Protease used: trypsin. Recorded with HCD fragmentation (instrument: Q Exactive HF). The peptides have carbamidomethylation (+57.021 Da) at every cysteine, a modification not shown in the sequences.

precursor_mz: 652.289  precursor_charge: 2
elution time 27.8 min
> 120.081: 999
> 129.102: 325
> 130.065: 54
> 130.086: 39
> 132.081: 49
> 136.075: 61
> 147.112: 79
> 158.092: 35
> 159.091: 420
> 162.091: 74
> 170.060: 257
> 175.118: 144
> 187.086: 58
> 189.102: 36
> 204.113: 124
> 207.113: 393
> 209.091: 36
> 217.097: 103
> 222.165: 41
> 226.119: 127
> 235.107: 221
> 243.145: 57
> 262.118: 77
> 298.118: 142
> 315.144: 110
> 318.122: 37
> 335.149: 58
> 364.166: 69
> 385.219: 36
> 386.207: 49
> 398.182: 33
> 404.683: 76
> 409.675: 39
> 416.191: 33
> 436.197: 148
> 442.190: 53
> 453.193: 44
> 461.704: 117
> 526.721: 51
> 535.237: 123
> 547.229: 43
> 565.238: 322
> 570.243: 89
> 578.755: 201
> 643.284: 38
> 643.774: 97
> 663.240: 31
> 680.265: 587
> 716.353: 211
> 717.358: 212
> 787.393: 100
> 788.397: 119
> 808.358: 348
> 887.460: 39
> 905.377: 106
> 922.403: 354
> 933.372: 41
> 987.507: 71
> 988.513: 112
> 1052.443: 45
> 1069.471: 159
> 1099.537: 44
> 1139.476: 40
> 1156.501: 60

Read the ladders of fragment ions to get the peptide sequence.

The precursor m/z of 652.289 at charge 2+ translates to a neutral mass of 1302.563 Da.

In the y series, reading runs from the C-terminus and begins at water plus a proton (19.018):
y1 175.118: +156.100 = R
y2 335.149: +160.031 = C(+57.02)
y3 436.197: +101.048 = T
y4 565.238: +129.041 = E
y5 680.265: +115.027 = D
y6 808.358: +128.093 = K
y7 922.403: +114.045 = N
y8 1069.471: +147.068 = F
y9 1156.501: +87.030 = S
Last y ion to whole peptide (MH+): 147.07 = F

The matching sequence is FSFNKDETCR, which has a calculated mass of 1302.566 Da.

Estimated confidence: very strong
Labelled peaks:
immonium F	120.081
y1-NH3+	158.092
y1+	175.118
a2+	207.113
b2-H2O+	217.097
b2+	235.107
internal NK	243.145
internal FN	262.118
y2-NH3+	318.122
y2+	335.149
b3-H2O+	364.166
y6++	404.683
y3+	436.197
y7-NH3++	453.193
y7++	461.704
y8-NH3++	526.721
y8++	535.237
y4-H2O+	547.229
y4+	565.238
y9-NH3++	570.243
y9++	578.755
precursor-H2O++	643.284
precursor-NH3++	643.774
y5-NH3+	663.240
y5+	680.265
y6+	808.358
y7-NH3+	905.377
y7+	922.403
y8-NH3+	1052.443
y8+	1069.471
y9-NH3+	1139.476
y9+	1156.501